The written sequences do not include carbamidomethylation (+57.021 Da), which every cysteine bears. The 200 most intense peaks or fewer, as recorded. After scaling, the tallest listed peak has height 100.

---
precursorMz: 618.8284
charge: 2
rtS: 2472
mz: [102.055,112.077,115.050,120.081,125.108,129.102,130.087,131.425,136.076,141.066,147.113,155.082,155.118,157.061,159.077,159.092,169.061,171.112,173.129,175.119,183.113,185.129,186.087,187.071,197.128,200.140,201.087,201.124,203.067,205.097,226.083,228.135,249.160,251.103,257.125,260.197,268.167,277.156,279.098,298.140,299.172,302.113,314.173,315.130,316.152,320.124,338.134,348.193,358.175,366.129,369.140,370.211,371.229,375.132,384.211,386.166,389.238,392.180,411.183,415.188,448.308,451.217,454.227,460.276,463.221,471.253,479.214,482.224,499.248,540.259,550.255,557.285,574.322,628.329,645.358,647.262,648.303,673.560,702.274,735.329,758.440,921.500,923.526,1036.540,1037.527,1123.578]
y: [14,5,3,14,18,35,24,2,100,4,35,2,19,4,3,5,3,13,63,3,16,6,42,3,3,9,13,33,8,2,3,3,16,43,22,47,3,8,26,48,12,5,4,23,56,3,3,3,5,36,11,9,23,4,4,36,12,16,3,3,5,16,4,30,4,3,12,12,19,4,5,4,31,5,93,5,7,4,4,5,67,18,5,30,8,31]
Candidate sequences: {"LSDYLANAEIK": "99%"}
Modified residues: none | Chemical formula: C55H89N13O19 | Calculated mass: 1235.6398 Da | Share of listed intensity explained: 82% | Bond coverage: 10 of 10 | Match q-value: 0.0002 | Protein: Neutrophil-activating protein A (TPE_0924, S5ZTE7) | Residues whose order the peaks leave open: none
Annotation: y1 147.113, y2 260.197, y3 389.238, y4 460.276, y5 574.322, y6 645.358, y7 758.440, y8 921.500, y9 1036.540, y10 1123.578, b2 201.124, b3 316.152, b4 479.214, y1-18 129.102, y1-17 130.087, y3-18 371.229, y5-17 557.285, y6-17 628.329, y6-18^2 314.173, b2-18 183.113, b3-18 298.140, a2 173.129, a4 451.217, int. LA 185.129, int. AN 186.087, int. AE 201.087, int. SD 203.067, int. YL-28 249.160, int. DY-28 251.103, int. ANA 257.125, int. YL 277.156, int. DY 279.098, int. LAN 299.172, int. NAE 315.130, int. YLA 348.193, int. SDY 366.129, int. LANA 370.211, int. ANAE 386.166, int. DYL 392.180, int. DYLA 463.221, imm. E 102.055, imm. Y 136.076

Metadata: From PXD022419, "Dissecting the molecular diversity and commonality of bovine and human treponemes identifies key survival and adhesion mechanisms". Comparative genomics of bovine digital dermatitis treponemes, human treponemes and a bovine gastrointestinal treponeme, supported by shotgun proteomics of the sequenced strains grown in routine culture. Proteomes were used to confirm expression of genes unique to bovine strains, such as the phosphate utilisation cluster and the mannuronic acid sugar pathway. Sample details: organism: Treponema pedis; material: cell pellet. Proteolysis was carried out with trypsin. Analysis was carried out on Q Exactive.